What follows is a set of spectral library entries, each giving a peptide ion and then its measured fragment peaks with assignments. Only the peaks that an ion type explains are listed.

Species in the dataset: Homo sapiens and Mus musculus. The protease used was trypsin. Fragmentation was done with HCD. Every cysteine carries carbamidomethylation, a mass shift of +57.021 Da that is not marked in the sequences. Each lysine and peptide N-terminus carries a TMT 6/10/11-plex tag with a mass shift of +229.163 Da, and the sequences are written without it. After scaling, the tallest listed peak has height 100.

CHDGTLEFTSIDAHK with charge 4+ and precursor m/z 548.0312
110.071	20	imm H
120.081	13	imm F
215.139	11	internal TL
230.170	38	tag ion
231.113	9	internal FT-18
243.134	11	internal LE
249.123	14	internal FT
257.171	47	y2(2+)
264.134	20	b2(2+)
292.690	28	y3(2+)
321.647	62	b3(2+)
350.158	65	b4(2+)
350.204	17	y4(2+)
376.276	100	y1
390.201	22	b1
391.676	91	b5-18(2+)
400.682	44	b5(2+)
406.745	12	y5(2+)
448.217	13	b6-18(2+)
450.261	21	y6(2+)
457.224	10	b6(2+)
500.785	26	y7(2+)
512.741	13	b7-18(2+)
513.335	55	y2
521.745	39	b7(2+)
527.259	20	b2
567.347	15	y3-17
574.319	23	y8(2+)
584.372	37	y3
629.839	12	y9-18(2+)
636.798	10	b9-18(2+)
638.841	13	y9(2+)
642.287	17	b3
699.398	50	y4
772.361	8	a5
782.344	12	b5-18
800.355	16	b5
812.482	9	y5
899.513	13	y6
Assignment confidence: 0.99

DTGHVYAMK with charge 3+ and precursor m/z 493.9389
110.071	53	imm H
136.076	14	imm Y
230.170	60	tag ion
235.144	7	internal VY-28
263.139	3	internal VY
320.666	97	b4(2+)
345.197	10	b1
370.200	13	b5(2+)
376.275	57	y1
418.247	3	a2
446.244	8	b2
451.732	4	b6(2+)
475.268	5	a3
503.266	100	b3
507.316	39	y2
578.352	51	y3
612.329	20	a4
640.324	57	b4
739.392	4	b5
741.415	59	y4
840.480	7	y5
Assignment confidence: 0.99

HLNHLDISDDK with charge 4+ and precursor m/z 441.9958
110.071	35	imm H
184.118	4	b1(2+)
185.056	7	internal SD-18
201.123	6	internal IS
203.066	7	internal SD
224.113	4	internal NH-28
230.170	66	tag ion
231.061	4	internal DD
246.154	4	y2(2+)
252.108	4	internal NH
297.681	5	b3(2+)
320.514	8	b6(3+)
339.235	5	a1
357.209	6	b4-18(2+)
357.699	8	b4-17(2+)
366.211	53	b4(2+)
367.228	24	b1
376.275	91	y1
422.754	10	b5(2+)
471.259	4	b6-18(2+)
471.754	23	b6-17(2+)
480.266	100	b6(2+)
491.302	50	y2
566.362	4	a3
588.318	8	y3-18
594.354	56	b3
606.328	31	y3
693.359	6	y4
703.417	5	a4
714.392	6	b4-17
731.412	12	b4
Assignment confidence: 0.99

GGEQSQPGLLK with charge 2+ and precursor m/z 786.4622
155.081	7	internal PG
216.097	4	internal QS
230.170	100	tag ion
259.196	4	a1
268.165	15	internal PGL
287.191	15	b1
316.219	5	a2
344.213	10	b2
376.275	64	y1
381.247	4	internal PGLL
445.261	22	a3
473.256	41	b3
489.360	28	y2
573.320	13	a4
601.314	37	b4
659.468	13	y4
660.352	19	a5
670.338	7	b5-18
688.347	39	b5
756.519	95	y5
777.453	4	p-18(2+)
777.952	9	p-17(2+)
788.410	37	a6
798.396	10	b6-18
799.381	5	b6-17
816.406	61	b6
867.552	10	y6-17
884.582	4	y6
913.452	3	b7
953.453	3	b8-17
970.480	20	b8
971.604	7	y7
1055.568	11	a9
1083.568	15	b9
1196.647	7	b10
Assignment confidence: 0.99